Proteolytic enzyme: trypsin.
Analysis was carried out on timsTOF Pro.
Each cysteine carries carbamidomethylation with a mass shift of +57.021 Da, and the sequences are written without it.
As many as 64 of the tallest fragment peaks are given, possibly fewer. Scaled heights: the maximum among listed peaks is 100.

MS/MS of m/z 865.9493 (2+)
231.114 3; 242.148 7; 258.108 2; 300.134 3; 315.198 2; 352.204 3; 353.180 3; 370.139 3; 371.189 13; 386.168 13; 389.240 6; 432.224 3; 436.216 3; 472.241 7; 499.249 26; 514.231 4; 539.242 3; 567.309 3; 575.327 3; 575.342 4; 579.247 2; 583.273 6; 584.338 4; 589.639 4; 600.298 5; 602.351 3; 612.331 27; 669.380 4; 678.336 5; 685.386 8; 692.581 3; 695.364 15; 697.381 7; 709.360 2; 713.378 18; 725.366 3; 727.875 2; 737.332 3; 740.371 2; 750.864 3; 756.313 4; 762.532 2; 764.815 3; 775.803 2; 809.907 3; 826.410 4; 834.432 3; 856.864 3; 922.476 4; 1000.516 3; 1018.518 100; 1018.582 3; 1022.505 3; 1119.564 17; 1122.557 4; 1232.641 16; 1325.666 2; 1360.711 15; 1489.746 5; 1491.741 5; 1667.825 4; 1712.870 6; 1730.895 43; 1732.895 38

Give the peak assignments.
231.11	internal MV
242.15	b2
258.11	internal QE
353.18	b3-H2O
371.19	b3
386.17	internal QEQ
389.24	y3
499.25	b4
575.34	y5
584.34	a5
612.33	b5
685.39	a6
695.36	b6-H2O
713.38	b6
834.43	y7
1000.52	y9-H2O
1018.52	y9
1119.56	y10
1232.64	y11
1360.71	y12
1489.75	y13
1730.90	parent

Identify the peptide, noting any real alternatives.
IQEQLTPSQMVSLEK, secure, 99%

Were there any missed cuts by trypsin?
Missed sites: 0.